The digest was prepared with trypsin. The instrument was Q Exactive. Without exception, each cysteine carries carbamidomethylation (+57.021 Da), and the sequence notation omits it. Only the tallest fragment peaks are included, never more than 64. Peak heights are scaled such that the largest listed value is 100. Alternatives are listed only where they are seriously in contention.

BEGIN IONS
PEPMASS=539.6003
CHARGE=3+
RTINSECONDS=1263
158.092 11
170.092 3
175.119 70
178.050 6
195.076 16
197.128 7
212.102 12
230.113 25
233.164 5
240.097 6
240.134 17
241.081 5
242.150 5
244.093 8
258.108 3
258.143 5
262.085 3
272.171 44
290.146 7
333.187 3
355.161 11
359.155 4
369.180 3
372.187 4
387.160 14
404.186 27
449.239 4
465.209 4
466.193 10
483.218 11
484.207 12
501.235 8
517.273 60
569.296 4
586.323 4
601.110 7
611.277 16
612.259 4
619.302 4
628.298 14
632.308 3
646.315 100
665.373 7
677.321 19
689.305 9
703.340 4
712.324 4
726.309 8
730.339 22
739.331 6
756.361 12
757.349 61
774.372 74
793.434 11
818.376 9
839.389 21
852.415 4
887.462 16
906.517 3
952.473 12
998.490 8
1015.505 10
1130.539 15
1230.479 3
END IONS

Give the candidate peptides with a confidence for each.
{"TQEKDQLQELNDR": "secure"}

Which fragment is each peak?
y1 at 175.119; y2 at 290.146; y3 at 404.186; y4 at 517.273; y5 at 646.315; y6 at 774.372; y7 at 887.462; y9 at 1130.539; b2 at 230.113; b3 at 359.155; b6 at 730.339; y1-NH3 at 158.092; y3-NH3 at 387.160; y5-H2O at 628.298; y6-H2O at 756.361; y6-NH3 at 757.349; y8-NH3 at 998.490; b2-H2O at 212.102; b6-H2O at 712.324; QE-H2O internal at 240.097; EK-H2O internal at 240.134; QL internal at 242.150; DQ internal at 244.093; QE internal at 258.108; EK internal at 258.143; KDQ internal at 372.187

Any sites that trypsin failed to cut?
1, C-terminal to K4.

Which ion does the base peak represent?
m/z 646.315 is identified as y5, representing the last 5 residues (ELNDR), charge 1+.

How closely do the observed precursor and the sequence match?
The calculated value is m/z 539.6007, and the resulting error is -0.7 ppm.

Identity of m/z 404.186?
The m/z 404.186 peak is y3, meaning the last 3 residues (NDR), charge 1+.